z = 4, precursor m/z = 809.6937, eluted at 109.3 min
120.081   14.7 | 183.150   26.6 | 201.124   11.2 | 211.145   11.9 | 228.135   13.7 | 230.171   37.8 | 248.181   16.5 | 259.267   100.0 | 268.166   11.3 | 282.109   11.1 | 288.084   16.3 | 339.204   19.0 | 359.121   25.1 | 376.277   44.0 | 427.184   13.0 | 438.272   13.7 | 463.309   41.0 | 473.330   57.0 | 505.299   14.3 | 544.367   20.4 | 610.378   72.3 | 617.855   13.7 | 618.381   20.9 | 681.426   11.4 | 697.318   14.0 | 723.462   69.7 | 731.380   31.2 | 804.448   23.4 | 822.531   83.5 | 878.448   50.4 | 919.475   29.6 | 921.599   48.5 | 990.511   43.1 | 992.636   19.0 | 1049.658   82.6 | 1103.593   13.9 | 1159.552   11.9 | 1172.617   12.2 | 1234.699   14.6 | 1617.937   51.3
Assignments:
376.277  y1
473.330  y2
544.367  y3
681.426  y4
1234.699  y9
617.855  y9++
505.299  b2
618.381  b3
804.448  b5
919.475  b6
990.511  b7
1103.593  b8
1172.617  b9-H2O
120.081  Imm-F
230.171  intact tag
Best hit: (+229.16)-QFIGEN(+0.98)ALSIDLIN(+0.98)IEPLDDLHAPK(+229.16)
Confidence: likely
Also possible: (+229.16)-QFIGEN(+0.98)ALSIDLINIEPLDDLHAPK(+229.16) as its M+1 isotope, long shot
A deamidated peptide is hard to tell from a heavier isotope of the unmodified one.
Protein match: Arginine decarboxylase (speA, P21885)
Residues: 40-64
Species: Bacillus subtilis
Precursor neutral mass: 3234.746 Da

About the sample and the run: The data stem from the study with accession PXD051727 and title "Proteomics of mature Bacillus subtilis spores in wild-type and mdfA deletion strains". The sample originates from Bacillus subtilis PY79. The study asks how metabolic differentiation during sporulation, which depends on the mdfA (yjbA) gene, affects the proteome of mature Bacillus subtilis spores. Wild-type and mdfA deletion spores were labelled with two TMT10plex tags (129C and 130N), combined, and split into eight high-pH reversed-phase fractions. Experimental condition: strain: PY79; material: mature spores; extract: high pH reversed-phase peptide fraction; fraction: 4. For digestion, trypsin was used. Acquisition was done on Orbitrap Fusion.